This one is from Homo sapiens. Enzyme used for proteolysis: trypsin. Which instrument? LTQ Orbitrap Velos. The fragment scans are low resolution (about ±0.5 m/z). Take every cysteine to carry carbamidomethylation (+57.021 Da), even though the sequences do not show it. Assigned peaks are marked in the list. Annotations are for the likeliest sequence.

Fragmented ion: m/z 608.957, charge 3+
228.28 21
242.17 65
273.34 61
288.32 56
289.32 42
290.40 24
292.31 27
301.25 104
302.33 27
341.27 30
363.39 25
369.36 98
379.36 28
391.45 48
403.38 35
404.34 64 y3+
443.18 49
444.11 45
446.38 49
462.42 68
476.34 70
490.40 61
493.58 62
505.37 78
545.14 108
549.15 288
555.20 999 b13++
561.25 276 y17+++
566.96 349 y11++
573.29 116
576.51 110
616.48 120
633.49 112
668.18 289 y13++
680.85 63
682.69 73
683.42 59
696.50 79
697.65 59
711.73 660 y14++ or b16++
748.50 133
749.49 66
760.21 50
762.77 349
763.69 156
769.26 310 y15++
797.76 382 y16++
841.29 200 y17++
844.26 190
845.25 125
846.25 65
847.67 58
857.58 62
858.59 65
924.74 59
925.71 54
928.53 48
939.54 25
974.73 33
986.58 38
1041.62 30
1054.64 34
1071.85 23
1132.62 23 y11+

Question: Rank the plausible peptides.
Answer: GSSGDSDSPGSSSLSLTRK
How sure: 99%

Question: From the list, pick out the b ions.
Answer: b13.

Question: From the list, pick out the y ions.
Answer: y3, y11, y13, y15, y16 and y17.